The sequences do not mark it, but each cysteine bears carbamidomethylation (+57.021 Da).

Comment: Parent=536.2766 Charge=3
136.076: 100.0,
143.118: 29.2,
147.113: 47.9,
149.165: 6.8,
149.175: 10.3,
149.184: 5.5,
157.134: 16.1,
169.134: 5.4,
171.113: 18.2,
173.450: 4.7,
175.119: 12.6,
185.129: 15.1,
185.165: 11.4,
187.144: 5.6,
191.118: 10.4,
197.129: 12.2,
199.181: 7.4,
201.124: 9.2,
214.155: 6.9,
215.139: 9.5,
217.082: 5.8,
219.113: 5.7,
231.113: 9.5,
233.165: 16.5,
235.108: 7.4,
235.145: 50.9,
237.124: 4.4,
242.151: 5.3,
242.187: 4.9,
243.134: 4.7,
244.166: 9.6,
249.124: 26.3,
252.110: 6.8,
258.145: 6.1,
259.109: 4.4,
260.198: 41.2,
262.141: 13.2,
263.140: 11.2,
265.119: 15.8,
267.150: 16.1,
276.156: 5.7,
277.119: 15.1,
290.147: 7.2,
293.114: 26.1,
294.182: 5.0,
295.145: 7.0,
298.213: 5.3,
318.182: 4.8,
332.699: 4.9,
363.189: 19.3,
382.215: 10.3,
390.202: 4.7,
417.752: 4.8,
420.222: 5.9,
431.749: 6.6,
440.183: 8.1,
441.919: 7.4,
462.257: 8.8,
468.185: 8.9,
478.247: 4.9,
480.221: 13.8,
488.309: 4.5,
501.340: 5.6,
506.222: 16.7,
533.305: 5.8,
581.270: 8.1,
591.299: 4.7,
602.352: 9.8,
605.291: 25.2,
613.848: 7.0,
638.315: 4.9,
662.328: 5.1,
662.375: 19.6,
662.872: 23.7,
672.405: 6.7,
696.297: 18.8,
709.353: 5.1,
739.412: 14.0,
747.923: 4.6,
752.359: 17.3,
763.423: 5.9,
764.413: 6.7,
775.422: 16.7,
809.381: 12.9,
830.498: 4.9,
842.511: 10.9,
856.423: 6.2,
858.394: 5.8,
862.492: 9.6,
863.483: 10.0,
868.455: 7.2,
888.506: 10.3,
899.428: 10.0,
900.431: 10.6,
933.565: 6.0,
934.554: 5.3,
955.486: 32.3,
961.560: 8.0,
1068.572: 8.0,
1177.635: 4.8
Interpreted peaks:
147.113	y1 +K
260.198	y2 +L
488.309	y4 +LD
602.352	y5 +N
739.412	y6 +H
868.455	y7 +E
955.486	y8 +S
478.247	y8^2
1068.572	y9 +I
263.140	b2 +VY
242.187	y2-18
235.145	a2
390.202	int EFI
440.183	int YEF
468.185	int SEHN
480.221	int HNLD
136.076	Imm-Y
Top candidate: VYEFISEHNLDLK (very high, 99%)
Share of listed intensity explained: 31% | Backbone bonds with an ion: 9 of 12 | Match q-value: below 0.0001 | Protein: Metallo-beta-lactamase domain protein (HMPREF0397_1094, D5RD09) | Organism: Fusobacterium nucleatum | Observed mass: 1605.808 Da | Stretches of unproven order: V1-Y2, E3-F4, L10-D11
Likely also present: GIFFVSEDR (2+, m/z 535.27): b2 171.113, y1 175.119, y2 290.147, b3 318.182, y4 506.222, y5 605.291, y6 752.359, y7 899.428

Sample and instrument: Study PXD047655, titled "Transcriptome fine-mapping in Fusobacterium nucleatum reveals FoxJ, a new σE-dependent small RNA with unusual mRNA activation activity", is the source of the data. Sample source (organism): Fusobacterium nucleatum subsp. nucleatum ATCC 23726. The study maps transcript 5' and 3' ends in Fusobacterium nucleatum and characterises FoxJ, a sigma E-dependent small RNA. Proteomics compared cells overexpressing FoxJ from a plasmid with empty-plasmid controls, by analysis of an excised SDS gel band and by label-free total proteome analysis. Conditions of this sample: strain: ATCC 23726; material: cells; genome: NZ_CP028109.1. Peptides were produced with trypsin as the protease. Instrument used: Orbitrap Fusion. Fragmentation used: HCD.